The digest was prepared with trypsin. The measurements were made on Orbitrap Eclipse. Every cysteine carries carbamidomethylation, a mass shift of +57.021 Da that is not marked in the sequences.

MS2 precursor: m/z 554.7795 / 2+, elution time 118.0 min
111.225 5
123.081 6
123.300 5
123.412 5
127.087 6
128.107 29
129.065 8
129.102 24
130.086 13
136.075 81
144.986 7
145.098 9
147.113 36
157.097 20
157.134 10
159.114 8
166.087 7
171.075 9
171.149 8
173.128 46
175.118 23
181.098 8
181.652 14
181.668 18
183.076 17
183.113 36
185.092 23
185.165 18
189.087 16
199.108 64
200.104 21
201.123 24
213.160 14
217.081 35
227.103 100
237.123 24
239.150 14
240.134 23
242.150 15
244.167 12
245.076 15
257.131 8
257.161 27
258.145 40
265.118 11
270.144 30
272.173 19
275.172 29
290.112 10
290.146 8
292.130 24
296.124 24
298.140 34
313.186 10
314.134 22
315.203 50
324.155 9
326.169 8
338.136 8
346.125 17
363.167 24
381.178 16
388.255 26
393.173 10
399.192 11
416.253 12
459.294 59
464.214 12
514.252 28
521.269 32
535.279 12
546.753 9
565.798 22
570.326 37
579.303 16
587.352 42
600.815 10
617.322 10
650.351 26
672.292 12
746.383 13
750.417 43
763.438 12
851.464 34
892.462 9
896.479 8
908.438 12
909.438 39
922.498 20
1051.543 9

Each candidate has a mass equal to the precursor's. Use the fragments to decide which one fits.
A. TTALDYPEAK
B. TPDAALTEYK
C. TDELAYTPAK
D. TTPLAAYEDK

Which one? C, TDELAYTPAK.

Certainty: confident, 99%
Annotation:
y_1: 147.11
y_3: 315.20
y_4: 416.25
y_6: 650.35
y_7: 763.44
b_2: 217.08
b_3: 346.13
y_1-H2O: 129.10
y_1-NH3: 130.09
y_2-NH3: 201.12
a_2: 189.09
imm Y: 136.08